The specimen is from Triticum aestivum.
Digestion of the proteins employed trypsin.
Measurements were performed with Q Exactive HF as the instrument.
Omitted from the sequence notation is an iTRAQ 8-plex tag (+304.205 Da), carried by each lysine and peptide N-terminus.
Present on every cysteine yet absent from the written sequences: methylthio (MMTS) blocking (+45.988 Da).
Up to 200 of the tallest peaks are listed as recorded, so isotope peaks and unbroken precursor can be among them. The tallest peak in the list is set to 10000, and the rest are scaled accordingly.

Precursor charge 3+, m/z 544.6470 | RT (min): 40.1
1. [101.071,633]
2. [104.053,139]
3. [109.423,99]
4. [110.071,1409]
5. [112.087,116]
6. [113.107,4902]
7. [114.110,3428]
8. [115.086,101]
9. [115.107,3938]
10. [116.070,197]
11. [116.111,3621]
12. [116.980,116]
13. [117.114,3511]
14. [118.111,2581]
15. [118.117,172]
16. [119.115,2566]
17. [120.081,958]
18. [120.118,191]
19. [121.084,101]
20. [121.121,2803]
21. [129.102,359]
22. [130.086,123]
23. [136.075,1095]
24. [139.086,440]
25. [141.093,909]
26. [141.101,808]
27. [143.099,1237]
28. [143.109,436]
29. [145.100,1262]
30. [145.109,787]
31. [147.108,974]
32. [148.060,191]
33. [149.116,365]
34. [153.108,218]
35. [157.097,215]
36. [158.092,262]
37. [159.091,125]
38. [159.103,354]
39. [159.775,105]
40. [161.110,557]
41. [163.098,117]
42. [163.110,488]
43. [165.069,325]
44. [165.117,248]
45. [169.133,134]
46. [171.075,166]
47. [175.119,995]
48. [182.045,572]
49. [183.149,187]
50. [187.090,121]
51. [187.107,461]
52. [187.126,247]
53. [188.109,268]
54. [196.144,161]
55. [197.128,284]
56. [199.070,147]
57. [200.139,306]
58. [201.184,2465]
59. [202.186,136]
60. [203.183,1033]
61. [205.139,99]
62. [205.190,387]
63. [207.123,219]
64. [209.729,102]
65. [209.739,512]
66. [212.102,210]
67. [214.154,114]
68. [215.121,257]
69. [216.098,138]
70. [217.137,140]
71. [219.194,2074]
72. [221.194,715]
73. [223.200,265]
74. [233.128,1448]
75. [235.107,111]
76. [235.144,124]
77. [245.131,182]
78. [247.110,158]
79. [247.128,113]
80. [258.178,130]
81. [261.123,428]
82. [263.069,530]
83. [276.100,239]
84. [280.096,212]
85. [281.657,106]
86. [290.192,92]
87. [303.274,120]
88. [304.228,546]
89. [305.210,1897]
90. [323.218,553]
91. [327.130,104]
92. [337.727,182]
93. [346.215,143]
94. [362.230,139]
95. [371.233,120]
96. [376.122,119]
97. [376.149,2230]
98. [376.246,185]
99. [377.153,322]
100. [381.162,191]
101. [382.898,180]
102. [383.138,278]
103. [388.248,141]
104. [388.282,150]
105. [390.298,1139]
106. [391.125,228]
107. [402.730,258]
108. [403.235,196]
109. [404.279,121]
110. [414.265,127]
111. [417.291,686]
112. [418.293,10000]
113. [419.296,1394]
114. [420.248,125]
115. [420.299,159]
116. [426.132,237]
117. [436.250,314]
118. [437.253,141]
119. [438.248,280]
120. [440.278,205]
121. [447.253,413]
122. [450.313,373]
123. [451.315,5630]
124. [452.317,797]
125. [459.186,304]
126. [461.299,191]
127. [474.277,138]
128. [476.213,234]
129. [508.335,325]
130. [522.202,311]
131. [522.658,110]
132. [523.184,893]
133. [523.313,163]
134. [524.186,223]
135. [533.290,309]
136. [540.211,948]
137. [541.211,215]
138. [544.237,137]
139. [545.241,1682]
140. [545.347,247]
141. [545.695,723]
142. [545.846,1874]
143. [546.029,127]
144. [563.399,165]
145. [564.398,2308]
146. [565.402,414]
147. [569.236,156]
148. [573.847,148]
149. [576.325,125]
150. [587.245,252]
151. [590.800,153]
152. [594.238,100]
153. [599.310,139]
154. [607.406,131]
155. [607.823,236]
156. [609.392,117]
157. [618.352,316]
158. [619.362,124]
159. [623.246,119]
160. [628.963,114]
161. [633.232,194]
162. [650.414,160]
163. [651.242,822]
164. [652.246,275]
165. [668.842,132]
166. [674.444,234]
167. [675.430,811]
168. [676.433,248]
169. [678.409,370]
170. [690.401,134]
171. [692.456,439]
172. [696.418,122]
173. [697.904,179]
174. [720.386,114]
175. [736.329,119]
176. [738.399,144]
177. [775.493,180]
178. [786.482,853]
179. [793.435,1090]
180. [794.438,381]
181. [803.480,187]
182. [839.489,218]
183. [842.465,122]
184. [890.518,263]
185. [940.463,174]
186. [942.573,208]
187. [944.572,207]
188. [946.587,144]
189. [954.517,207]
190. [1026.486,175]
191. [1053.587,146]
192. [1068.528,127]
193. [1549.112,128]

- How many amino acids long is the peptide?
  Residue count: 8.

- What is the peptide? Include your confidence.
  {"IPYDM[Oxidation]QLK": "very high"}

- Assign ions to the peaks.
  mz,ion
418.293,b1
451.315,y1
113.107,tag reporter
115.107,tag reporter
116.111,tag reporter
117.114,tag reporter
114.110,tag reporter
121.121,tag reporter
118.111,tag reporter
119.115,tag reporter
564.398,y2
376.149,internal PYD
305.210,cleaved tag
419.296,b1 isotope
390.298,a1
136.075,Y immonium
793.435,b4
523.184,internal PYDM[Oxidation]
651.242,internal PYDM[Oxidation]Q
675.430,y3-17
452.317,y1 isotope
101.071,Q immonium
692.456,y3
565.402,y2 isotope
794.438,b4 isotope
678.409,b3
377.153,internal PYD isotope
652.246,internal PYDM[Oxidation]Q isotope
890.518,y5-64
676.433,y3-17 isotope
426.132,internal YDM[Oxidation]
607.823,y7^2+
674.444,y3-18
391.125,internal DM[Oxidation]Q
524.186,internal PYDM[Oxidation] isotope
839.489,y4
954.517,y5
120.118,tag reporter
775.493,y4-64
940.463,b5
118.117,tag reporter
523.313,precursor-64^3+
650.414,a3
420.299,b1 2nd isotope
1053.587,y6-64
388.248,y4-64^2+
104.053,M immonium
599.310,y7-17^2+
1068.528,b6
420.248,y4^2+